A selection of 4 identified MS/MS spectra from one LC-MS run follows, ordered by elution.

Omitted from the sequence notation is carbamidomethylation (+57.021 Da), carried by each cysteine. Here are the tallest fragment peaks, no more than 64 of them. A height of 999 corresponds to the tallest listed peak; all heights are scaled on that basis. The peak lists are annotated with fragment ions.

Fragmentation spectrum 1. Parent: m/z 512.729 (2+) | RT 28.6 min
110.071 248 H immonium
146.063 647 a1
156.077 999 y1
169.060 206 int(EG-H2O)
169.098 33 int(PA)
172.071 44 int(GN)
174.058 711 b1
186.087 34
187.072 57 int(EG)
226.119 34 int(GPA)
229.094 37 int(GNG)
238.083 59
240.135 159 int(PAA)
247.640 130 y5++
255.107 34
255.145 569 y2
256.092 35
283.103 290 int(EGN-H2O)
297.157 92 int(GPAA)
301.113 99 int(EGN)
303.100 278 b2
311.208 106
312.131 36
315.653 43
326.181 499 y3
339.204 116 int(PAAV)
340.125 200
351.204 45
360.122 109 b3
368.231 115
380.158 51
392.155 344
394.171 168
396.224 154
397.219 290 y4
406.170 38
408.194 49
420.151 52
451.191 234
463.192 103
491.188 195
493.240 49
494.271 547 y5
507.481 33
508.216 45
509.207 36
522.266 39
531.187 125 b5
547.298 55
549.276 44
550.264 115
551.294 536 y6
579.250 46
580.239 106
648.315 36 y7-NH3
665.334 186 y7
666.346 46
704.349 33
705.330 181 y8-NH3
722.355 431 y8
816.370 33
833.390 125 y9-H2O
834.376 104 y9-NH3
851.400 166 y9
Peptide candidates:
- (ac)-MEGNGPAAVH	confident, 99%

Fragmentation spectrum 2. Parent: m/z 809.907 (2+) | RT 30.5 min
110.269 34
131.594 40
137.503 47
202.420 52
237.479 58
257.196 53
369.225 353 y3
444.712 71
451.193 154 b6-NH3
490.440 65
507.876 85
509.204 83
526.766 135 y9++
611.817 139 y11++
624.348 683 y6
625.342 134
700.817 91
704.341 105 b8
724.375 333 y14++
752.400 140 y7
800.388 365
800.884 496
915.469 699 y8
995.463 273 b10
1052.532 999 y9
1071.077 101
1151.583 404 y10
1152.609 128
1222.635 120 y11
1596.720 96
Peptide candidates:
- GNGPAAVHYQPASPPR	confident, 99%

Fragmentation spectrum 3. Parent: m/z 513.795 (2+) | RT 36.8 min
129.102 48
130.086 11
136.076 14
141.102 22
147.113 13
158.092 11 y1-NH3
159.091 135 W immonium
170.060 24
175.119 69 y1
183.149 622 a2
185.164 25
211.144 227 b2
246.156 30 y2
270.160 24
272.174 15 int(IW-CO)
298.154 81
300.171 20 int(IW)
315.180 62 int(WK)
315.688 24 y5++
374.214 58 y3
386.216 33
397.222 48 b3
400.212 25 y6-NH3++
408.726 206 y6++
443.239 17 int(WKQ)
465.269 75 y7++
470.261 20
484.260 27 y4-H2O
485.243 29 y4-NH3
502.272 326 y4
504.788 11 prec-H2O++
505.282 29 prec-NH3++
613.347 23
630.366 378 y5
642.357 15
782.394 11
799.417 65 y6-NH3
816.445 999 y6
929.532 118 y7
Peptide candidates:
- PIWKQQAR	confident, 99%

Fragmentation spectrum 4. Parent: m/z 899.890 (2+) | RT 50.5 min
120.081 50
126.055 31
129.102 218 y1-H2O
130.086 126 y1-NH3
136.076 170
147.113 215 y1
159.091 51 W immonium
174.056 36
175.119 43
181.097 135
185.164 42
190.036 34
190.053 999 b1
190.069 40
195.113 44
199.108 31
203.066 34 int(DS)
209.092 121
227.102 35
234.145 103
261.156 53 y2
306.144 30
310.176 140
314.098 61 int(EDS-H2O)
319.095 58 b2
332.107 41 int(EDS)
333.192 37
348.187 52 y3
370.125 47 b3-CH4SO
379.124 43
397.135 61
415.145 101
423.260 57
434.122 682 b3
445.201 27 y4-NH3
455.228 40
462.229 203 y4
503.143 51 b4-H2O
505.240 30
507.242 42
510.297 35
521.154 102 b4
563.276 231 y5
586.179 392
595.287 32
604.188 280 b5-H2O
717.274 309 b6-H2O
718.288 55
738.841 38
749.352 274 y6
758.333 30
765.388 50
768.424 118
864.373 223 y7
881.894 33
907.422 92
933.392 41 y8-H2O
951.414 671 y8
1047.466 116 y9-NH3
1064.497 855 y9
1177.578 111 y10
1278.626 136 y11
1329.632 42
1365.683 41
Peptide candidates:
- (ac)-M(ox)EDSTILSDWTNSNK	confident, 99%

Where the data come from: Sample: Homo sapiens. The technique used to fragment the peptides was HCD.